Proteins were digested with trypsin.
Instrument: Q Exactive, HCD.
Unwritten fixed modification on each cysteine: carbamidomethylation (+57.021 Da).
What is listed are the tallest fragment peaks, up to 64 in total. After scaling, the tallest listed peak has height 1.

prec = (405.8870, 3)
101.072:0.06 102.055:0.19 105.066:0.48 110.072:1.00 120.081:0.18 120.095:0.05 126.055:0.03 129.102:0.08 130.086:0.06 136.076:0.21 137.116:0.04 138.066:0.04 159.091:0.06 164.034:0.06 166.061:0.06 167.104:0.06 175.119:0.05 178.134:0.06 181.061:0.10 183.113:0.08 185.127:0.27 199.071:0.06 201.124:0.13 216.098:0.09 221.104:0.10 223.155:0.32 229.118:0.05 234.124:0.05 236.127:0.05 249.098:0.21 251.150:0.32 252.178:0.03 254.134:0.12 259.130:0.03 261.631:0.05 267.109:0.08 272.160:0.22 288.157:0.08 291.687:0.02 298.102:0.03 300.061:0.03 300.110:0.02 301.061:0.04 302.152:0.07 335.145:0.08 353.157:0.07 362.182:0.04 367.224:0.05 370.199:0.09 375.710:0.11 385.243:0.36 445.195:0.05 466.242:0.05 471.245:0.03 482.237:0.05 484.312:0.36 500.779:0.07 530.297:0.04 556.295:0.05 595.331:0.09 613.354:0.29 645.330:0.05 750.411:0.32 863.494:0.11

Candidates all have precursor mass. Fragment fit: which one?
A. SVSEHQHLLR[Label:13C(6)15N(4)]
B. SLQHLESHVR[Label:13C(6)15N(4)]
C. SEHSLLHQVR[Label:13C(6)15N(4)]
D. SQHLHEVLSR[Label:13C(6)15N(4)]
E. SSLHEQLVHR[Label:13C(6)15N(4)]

Which one? D, SQHLHEVLSR[Label:13C(6)15N(4)]. Matching the b and y ions to the spectrum gives 1 for A, 5 for B, 1 for C, 13 for D and 2 for E.

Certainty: 99%
Peak annotations: 185.127 -> y1, 272.160 -> y2, 385.243 -> y3, 484.312 -> y4, 613.354 -> y5, 750.411 -> y6, 375.710 -> y6^2, 863.494 -> y7, 500.779 -> y8^2, 216.098 -> b2, 353.157 -> b3, 466.242 -> b4, 302.152 -> b5^2, 556.295 -> y9-17^2, 199.071 -> b2-17, 335.145 -> b3-18, 183.113 -> internal LS-18, 201.124 -> internal LS, 223.155 -> internal HL-28, 229.118 -> internal EV, 249.098 -> internal HE-18, 251.150 -> internal HL, 267.109 -> internal HE, 101.072 -> immonium Q, 102.055 -> immonium E, 110.072 -> immonium H